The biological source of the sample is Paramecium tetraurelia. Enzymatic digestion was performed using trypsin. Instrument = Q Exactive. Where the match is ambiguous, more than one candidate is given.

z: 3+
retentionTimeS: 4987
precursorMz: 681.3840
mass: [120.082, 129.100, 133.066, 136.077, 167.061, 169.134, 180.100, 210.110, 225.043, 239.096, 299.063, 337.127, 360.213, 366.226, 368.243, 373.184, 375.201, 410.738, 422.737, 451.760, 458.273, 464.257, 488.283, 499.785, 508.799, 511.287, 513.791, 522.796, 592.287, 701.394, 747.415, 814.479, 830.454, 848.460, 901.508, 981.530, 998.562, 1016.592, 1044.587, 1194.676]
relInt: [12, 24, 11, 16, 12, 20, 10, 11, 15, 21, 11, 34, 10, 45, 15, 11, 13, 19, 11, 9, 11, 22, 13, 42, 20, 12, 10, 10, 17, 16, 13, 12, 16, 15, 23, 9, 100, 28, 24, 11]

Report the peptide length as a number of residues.
Length: 19 residues.

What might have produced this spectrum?
- RTDKFVTPVPSLNVINGGK - very high

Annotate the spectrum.
y4 = 375.201; y5 +I = 488.283; y7 +NV = 701.394; y8 +L = 814.479; y9 +S = 901.508; y10 +P = 998.562; y10(2+) = 499.785; y12 +PV = 1194.676; b3 +RTD = 373.184; b6 +KFV = 747.415; b7 +T = 848.460; b9 +PV = 1044.587; b9(2+) = 522.796; y10-NH3 = 981.530; b7-H2O = 830.454; b8-H2O(2+) = 464.257; b9-H2O(2+) = 513.791; a9 = 1016.592; int PSLNV = 511.287; F immonium = 120.082

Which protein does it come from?
phosphopyruvate hydratase (IBLD0042, Q3SEB6), residues 152 to 170; it is shared, with other genes numbering 3.

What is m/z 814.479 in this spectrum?
The peak at m/z 814.479 is y8: the last 8 residues (LNVINGGK), charge 1+.

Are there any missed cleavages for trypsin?
2 in total, after R1 and K4.